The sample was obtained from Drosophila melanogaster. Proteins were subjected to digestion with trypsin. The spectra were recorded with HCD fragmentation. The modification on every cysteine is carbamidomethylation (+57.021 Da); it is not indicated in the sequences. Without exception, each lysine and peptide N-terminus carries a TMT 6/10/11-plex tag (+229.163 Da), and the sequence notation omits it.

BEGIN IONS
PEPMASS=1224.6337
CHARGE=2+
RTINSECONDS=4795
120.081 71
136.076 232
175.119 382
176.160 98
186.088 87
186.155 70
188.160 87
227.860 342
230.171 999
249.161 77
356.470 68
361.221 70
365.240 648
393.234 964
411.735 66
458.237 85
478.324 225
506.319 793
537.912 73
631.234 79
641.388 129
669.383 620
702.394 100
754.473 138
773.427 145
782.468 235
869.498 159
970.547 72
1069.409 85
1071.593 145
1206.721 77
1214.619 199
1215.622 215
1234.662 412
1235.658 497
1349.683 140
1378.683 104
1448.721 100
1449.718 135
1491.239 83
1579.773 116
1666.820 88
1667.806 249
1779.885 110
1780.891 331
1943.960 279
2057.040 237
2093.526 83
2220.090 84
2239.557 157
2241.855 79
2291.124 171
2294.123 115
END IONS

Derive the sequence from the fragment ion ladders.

The precursor, m/z 1224.6337 with charge state 2+, has neutral mass 2447.253 Da.

Series: y; read from: C-terminus; start: water plus a proton (19.018):
y1 175.119: +156.101 = R
y3 361.221: +186.102 = perhaps S + V (order unknown)
y ion 702.394: +341.173 = a stretch that the mass alone does not identify
y ion 773.427: +71.033 = A
y ion 1071.593: +298.166 = a stretch that the mass alone does not identify
y ion 1234.662: +163.069 = Y
y ion 1349.683: +115.021 = D
y ion 1579.773: +230.090 = perhaps E + T, or M + V (order unknown)
y ion 1666.820: +87.047 = S
y ion 1779.885: +113.065 = L/I
Mass difference, last y ion to MH+: 668.38 = a stretch that the mass alone does not identify

b series (read from the N-terminus; start 1.007, a proton):
b1 393.234: +392.227 = Y with the terminal +229.16
b2 506.319: +113.085 = L/I
b3 669.383: +163.064 = Y
b4 782.468: +113.085 = L/I
b5 869.498: +87.030 = S
b6 970.547: +101.049 = T
b8 1214.619: +244.072 = perhaps D + E, or M(+15.99) + P (order unknown)
b10 1448.721: +234.102 = perhaps A + Y, or F + S, or H + P (order unknown)

The complement of y 1349.683 lies 129.04 from b 970.547: E
The complement of y 1071.593 lies 71.05 from b 1448.721: A
The complement of y 773.427 lies 227.12 from b 1448.721: perhaps A + R, or L/I + N, or Q + V (order unknown)

Together the steps give YLYLSTEDYA(227.12 Da)A(341.173 Da)(186.102 Da)R, with each open stretch written as its mass. Each L may be isoleucine.

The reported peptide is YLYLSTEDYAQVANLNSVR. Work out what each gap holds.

227.12 Da is QV, whose residues add up to 227.127.
341.173 Da is NLN, whose residues add up to 341.170.
186.102 Da is SV, whose residues add up to 186.100.
The whole peptide comes to 2447.254 Da, against 2447.253 measured.

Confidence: 0.99
Fragment matches: 136.076 imm. Y, 175.119 y1, 186.088 int(AN), 230.171 tag ion, 361.221 y3, 365.240 a1, 393.234 b1, 458.237 y4-NH3, 478.324 a2, 506.319 b2, 641.388 a3, 669.383 b3, 702.394 y6, 754.473 a4, 773.427 y7, 782.468 b4, 869.498 b5, 970.547 b6, 1071.593 y10, 1214.619 b8, 1215.622 p-H2O^2+, 1234.662 y11, 1235.658 y11 13C, 1349.683 y12, 1448.721 b10, 1449.718 b10 13C, 1579.773 y14, 1666.820 y15, 1779.885 y16